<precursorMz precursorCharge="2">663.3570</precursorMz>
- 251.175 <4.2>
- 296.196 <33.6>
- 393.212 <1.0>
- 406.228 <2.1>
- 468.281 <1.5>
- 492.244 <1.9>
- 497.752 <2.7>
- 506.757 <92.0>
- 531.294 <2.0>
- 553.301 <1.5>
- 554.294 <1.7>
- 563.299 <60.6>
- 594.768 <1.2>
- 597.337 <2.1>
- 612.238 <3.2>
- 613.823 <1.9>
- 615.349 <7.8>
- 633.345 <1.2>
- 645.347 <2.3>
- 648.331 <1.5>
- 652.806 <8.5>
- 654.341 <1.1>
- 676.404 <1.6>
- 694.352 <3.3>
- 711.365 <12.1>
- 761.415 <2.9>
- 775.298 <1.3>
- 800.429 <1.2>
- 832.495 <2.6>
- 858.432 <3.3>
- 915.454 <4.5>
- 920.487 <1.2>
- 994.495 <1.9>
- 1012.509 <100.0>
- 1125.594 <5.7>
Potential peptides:
1) VTLPGFGTFSTAK	0.99
PTMs: none
Chemical formula: C62H96N14O18
Error: -2.5 ppm
Matched intensity: 89%
Bonds covered: 9 of 12
Neutral mass: 1324.699 Da
Order taken from the database: S10-K13
Peak assignments: b3-H2O at 296.196; y4 at 406.228; b5 at 468.281; y10-H2O++ at 497.752; y10++ at 506.757; y5 at 553.301; y11-H2O++ at 554.294; y11++ at 563.299; b6-H2O at 597.337; y12++ at 613.823; b6 at 615.349; y6 at 654.341; y7 at 711.365; y8 at 858.432; y9 at 915.454; b9 at 920.487; y10-H2O at 994.495; y10 at 1012.509; y11 at 1125.594

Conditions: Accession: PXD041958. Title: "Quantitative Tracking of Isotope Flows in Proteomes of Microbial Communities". The sample: organism: acid mine drainage microbial community; material: biofilm; time: time point 0; setting: laboratory bioreactor, 40 °C, aerobic. Protease: trypsin. Fragmentation was carried out by CID, with LTQ Orbitrap Velos as the instrument.